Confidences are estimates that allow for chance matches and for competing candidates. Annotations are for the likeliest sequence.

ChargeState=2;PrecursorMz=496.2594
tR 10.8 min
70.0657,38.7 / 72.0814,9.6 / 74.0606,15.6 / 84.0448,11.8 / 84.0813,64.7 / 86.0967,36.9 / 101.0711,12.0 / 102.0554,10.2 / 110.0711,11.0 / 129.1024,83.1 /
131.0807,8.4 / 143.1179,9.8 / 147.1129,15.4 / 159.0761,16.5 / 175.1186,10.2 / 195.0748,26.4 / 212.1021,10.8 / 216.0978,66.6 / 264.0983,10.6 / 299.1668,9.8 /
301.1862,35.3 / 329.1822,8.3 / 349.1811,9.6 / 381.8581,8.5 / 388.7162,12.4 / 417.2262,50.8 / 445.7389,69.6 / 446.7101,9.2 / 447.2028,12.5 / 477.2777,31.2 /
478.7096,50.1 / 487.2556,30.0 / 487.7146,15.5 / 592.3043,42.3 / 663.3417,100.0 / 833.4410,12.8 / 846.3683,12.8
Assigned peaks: 175.1186 y1, 349.1811 y3, 477.2777 y4, 592.3043 y5, 663.3417 y6, 388.7162 y7^2, 833.4410 y8, 417.2262 y8^2, 445.7389 y9^2, 159.0761 b2, 216.0978 b3, 329.1822 b4, 74.0606 a1, 131.0807 a2, 301.1862 a4, 487.2556 prec-H2O^2, 84.0813 immonium K-NH3, 86.0967 immonium L/I
Peptide: TGGLADKSSR (very likely)
Modifications: none
Calculated monoisotopic mass: 990.5094 Da
Precursor mass error: -5.2 ppm
Intensity explained: 63%
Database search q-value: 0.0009
Protein's organism: Homo sapiens

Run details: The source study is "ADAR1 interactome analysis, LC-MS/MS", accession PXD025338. Species of origin: Homo sapiens. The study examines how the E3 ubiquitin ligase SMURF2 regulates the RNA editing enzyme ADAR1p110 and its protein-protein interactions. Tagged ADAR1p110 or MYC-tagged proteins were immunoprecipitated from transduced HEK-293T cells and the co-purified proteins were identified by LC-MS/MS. Experimental condition: strain: HEK-293T; material: cells. The peptides result from digestion with trypsin. Instrument: Q Exactive, HCD.